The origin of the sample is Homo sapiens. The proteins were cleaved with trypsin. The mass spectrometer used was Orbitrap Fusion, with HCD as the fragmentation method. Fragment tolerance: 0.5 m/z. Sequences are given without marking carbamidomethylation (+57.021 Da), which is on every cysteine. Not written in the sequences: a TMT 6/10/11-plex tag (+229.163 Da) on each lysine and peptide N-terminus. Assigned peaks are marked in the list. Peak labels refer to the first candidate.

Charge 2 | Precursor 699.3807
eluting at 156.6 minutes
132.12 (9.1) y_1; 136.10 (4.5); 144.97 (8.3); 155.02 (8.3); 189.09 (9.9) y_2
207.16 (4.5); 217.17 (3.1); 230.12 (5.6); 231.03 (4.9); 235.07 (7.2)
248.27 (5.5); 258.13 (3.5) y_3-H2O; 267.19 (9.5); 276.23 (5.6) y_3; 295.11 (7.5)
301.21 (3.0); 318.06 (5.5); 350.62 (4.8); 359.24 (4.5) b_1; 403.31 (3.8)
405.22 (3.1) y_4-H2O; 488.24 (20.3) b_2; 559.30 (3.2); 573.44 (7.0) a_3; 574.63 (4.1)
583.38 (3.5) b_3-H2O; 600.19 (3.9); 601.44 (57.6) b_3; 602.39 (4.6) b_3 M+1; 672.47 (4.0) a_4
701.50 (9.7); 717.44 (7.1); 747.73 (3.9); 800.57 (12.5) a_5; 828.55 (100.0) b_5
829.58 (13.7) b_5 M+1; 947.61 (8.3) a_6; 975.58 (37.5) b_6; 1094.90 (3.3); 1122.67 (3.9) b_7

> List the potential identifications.
EEIVQFFSGL
Estimated confidence: 99%
Lower-ranked matches: none in contention

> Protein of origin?
Heterogeneous nuclear ribonucleoprotein H (HNRNPH1, P31943), residues 125 to 134; number of other genes with the same peptide: 2.

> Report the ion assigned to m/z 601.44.
That's b_3 at m/z 601.44, in other words the first 3 residues (EEI), charge 1+.

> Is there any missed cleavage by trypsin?
No, none.